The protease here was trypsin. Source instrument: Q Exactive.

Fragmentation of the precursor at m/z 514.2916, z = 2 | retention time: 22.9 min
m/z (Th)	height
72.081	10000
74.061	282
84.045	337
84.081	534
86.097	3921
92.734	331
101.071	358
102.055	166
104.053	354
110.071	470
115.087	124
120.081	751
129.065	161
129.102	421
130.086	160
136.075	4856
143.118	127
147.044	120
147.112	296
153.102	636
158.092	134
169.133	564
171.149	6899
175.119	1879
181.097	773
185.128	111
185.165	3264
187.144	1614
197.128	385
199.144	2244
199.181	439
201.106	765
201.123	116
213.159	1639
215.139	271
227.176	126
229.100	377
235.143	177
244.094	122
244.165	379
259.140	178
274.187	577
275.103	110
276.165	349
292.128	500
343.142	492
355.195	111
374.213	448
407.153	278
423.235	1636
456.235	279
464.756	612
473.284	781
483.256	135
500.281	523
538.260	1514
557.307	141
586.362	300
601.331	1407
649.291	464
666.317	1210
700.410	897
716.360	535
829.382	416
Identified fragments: y1 at 175.119 | y2 at 274.187 | y4 at 500.281 | y5 at 601.331 | y6 at 716.360 | y8++ at 464.756 | b2 at 213.159 | y1-NH3 at 158.092 | y4-NH3 at 483.256 | a2 at 185.165 | V immonium at 72.081 | T immonium at 74.061 | E-H2O immonium at 84.045 | L/I immonium at 86.097 | E immonium at 102.055
First choice: VLVDTPEVR (almost certain, 99%)
Mods: none; Monoisotopic mass: 1026.5710 Da; Mass error: -2.2 ppm; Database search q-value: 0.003
Probably co-isolated: VVYQDFTR [z=2] - b2 at 199.144 | y2 at 276.165 | y3 at 423.235 | y4 at 538.260 | y5 at 666.317 | y6 at 829.382